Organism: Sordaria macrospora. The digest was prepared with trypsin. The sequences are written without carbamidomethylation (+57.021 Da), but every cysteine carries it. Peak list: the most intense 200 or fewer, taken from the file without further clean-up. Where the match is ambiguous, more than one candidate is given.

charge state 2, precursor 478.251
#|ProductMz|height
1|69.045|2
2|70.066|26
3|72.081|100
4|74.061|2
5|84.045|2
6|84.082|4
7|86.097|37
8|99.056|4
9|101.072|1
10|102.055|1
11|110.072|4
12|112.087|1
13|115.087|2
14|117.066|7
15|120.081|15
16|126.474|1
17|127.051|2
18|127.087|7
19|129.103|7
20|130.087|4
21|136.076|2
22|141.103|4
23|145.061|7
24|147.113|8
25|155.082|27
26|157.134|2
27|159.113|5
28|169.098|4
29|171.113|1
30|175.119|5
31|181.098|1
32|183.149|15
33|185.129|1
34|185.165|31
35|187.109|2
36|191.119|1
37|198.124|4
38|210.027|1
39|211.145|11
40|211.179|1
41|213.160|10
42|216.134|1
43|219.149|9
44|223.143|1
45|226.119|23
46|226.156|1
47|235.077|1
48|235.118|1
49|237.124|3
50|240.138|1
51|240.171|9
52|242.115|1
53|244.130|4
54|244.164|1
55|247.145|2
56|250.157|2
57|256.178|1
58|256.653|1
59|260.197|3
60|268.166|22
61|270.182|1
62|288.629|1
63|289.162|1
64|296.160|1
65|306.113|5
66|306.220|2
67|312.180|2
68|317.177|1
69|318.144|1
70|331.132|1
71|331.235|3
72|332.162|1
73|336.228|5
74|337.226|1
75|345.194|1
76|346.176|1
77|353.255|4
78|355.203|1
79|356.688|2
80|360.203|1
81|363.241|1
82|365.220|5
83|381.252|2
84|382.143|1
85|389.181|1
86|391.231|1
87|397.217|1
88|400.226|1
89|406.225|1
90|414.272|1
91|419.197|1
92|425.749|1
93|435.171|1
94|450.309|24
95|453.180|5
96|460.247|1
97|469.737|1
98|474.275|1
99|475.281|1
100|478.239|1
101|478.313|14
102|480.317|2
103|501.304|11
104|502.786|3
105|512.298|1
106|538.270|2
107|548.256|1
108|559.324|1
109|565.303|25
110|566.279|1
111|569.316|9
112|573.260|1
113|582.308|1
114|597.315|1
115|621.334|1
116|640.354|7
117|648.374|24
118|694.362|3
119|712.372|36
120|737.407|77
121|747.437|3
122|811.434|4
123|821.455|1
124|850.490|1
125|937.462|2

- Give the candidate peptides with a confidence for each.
  GSVFSM[Oxidation]ALK
Reliability: confident

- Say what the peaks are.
  - immonium V, 72.081
- immonium K-NH3, 84.082
- immonium L/I, 86.097
- a2, 117.066
- immonium F, 120.081
- b2-H2O, 127.051
- y1-H2O, 129.103
- y1-NH3, 130.087
- b2, 145.061
- y1, 147.113
- a3, 216.134
- b3-H2O, 226.119
- b3, 244.130
- y2, 260.197
- SM[Oxidation]A internal, 306.113
- y3, 331.235
- M[Oxidation]AL internal, 332.162
- y6^2, 356.688
- FSM[Oxidation] internal, 382.143
- y7-H2O^2, 397.217
- y7^2, 406.225
- y4-CH4SO, 414.272
- SM[Oxidation]AL internal, 419.197
- FSM[Oxidation]A internal, 453.180
- parent-NH3^2, 469.737
- y5-CH4SO, 501.304
- y5, 565.303
- y6-CH4SO, 648.374
- y6-H2O, 694.362
- y6, 712.372
- y7-CH4SO, 747.437
- y7, 811.434